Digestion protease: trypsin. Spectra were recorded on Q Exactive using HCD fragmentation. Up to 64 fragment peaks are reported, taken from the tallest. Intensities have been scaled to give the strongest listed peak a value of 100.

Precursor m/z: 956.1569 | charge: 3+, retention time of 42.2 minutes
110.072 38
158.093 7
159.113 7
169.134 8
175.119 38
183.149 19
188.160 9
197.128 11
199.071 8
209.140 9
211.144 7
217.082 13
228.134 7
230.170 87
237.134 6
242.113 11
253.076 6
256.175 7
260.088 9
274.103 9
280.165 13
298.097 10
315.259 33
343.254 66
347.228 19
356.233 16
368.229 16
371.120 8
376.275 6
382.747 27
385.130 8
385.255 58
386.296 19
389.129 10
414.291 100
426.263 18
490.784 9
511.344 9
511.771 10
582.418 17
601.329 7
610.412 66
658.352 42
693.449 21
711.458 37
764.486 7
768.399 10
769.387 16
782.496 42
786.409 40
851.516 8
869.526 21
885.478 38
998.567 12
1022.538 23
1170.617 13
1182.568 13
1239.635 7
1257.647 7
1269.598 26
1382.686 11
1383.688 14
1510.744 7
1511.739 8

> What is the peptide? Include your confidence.
1. (tmt)-LAPVTASEGDSVQLSC(cam)HVQGSEPIR (confidence 0.99)

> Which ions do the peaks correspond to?
175.119 -> y1 | 385.255 -> y3 | 601.329 -> y5 | 658.352 -> y6 | 786.409 -> y7 | 885.478 -> y8 | 1022.538 -> y9 | 511.771 -> y9^2+ | 1182.568 -> y10 | 1269.598 -> y11 | 1382.686 -> y12 | 1510.744 -> y13 | 343.254 -> b1 | 414.291 -> b2 | 511.344 -> b3 | 610.412 -> b4 | 711.458 -> b5 | 782.496 -> b6 | 869.526 -> b7 | 998.567 -> b8 | 1170.617 -> b10 | 1257.647 -> b11 | 158.093 -> y1-NH3 | 368.229 -> y3-NH3 | 768.399 -> y7-H2O | 769.387 -> y7-NH3 | 693.449 -> b5-H2O | 764.486 -> b6-H2O | 851.516 -> b7-H2O | 1239.635 -> b11-H2O | 315.259 -> a1 | 386.296 -> a2 | 582.418 -> a4 | 169.134 -> int PV-CO | 183.149 -> int PI-CO | 197.128 -> int PV | 199.071 -> int SE-H2O | 209.140 -> int HV-CO | 211.144 -> int PI | 217.082 -> int SE | 228.134 -> int VQ | 237.134 -> int HV | 260.088 -> int GDS | 274.103 -> int SEG | 298.097 -> int C(cam)H | 385.130 -> int SC(cam)H | 389.129 -> int SEGD | 110.072 -> immonium H | 230.170 -> cleaved tag | 1383.688 -> y12 M+1 | 1511.739 -> y13 M+1

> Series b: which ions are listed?
b1, b2, b3, b4, b5, b6, b7, b8, b10 and b11.

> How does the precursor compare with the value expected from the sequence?
The expected m/z is 956.1571, making the error -0.2 ppm.